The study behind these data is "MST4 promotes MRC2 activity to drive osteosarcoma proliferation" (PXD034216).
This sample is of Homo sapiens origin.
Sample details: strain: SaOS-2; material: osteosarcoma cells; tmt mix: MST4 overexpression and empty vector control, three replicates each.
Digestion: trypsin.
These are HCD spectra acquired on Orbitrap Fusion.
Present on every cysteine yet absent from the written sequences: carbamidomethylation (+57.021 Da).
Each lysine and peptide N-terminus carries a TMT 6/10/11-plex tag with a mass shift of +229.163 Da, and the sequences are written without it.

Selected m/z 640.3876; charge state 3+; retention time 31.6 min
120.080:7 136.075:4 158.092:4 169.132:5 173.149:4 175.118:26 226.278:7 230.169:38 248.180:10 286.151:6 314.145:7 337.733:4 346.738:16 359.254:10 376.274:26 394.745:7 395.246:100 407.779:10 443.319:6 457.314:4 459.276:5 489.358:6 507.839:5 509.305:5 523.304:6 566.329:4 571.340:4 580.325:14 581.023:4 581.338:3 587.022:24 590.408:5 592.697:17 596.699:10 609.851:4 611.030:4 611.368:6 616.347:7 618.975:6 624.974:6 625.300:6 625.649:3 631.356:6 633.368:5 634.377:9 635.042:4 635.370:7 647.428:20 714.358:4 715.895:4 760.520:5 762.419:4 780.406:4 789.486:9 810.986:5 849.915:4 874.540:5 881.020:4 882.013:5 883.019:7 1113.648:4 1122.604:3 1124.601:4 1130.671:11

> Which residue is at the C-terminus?
Residue: lysine (K).

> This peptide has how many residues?
Number of residues: 11.

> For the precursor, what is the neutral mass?
The expression (m/z − 1.00728) × 3 evaluates to 1918.141 Da.

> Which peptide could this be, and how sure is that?
KSN(deam)QQNLGTIK
Confidence: 99%

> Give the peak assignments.
230.169 tag ion | 337.733 b2++ | 376.274 y1 | 395.246 b3++ | 459.276 b4++ | 489.358 y2 | 523.304 b5++ | 580.325 b6++ | 590.408 y3 | 647.428 y4 | 789.486 b3 | 1113.648 y8-NH3 | 1130.671 y8